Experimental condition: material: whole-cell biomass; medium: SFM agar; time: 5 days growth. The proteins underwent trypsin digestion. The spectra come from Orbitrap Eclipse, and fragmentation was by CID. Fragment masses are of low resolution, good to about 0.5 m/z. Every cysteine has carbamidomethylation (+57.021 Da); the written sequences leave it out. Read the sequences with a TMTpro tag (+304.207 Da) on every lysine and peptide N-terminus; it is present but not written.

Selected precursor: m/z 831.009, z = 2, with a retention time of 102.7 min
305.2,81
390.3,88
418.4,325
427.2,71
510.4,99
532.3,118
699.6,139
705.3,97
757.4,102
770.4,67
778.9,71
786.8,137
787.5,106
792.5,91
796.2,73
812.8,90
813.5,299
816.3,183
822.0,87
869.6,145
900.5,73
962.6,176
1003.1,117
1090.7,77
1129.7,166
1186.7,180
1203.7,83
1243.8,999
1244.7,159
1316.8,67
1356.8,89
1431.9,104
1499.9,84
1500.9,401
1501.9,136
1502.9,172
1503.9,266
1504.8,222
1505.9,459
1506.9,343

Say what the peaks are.
y7 699.6; y8 812.8; y9 869.6; y11 1129.7; y12 1186.7; y13 1243.8; b1 418.4; b3 532.3; b5 792.5; b7 962.6; b9 1090.7; b10 1203.7; b11 1316.8; a1 390.3; parent-H2O^2 822.0; y13 isotope 1244.7

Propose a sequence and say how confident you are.
IGGPYGIGALLLGR - 0.99

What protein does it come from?
Cysteine desulfurase (KY5_5643, A0A291QG43), residues 207 to 220 (other genes whose proteins hold it: 1).

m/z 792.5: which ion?
The identity of the m/z 792.5 peak is b5: the first 5 residues (IGGPY), charge 1+.

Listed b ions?
b1, b3, b5, b7, b9, b10 and b11.

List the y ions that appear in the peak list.
y7, y8, y9, y11, y12 and y13.